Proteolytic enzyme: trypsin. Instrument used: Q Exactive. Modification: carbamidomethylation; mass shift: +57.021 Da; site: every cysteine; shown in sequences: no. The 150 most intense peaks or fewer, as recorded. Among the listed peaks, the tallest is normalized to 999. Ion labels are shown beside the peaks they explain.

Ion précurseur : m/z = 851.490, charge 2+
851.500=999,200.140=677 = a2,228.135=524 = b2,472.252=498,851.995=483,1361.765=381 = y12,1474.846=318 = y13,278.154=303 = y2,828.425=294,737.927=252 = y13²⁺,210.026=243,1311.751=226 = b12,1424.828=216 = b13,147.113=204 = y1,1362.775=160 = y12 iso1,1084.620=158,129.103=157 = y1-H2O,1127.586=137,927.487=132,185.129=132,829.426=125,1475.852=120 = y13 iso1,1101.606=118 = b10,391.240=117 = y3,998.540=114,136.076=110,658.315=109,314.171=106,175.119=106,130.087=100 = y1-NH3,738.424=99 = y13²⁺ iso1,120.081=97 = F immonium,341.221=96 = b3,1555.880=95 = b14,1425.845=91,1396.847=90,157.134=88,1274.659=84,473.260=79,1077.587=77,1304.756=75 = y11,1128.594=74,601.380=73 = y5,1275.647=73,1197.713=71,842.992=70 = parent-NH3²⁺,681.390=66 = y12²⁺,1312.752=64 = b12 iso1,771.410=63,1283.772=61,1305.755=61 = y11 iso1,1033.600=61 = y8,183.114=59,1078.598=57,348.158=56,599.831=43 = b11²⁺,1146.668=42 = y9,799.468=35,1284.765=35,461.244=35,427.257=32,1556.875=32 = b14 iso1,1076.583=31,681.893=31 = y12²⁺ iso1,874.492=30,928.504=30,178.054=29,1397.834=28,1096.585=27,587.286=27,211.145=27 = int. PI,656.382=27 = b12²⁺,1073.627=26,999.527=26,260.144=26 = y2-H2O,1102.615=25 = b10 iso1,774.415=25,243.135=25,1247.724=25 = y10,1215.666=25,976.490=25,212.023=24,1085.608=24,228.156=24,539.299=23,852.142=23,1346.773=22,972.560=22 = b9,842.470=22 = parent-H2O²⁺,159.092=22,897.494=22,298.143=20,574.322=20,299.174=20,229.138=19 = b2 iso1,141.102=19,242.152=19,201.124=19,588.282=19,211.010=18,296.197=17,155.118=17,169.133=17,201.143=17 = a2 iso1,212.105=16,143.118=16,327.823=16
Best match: NILGGTIFREPIIMK (99%)
Mods: none | Elemental formula: C78H132N20O20S | Monoisotopic mass: 1700.9647 Da | Explained intensity: 47% | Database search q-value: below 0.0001 | Residues the ladder does not order: N1-I2, F8-R9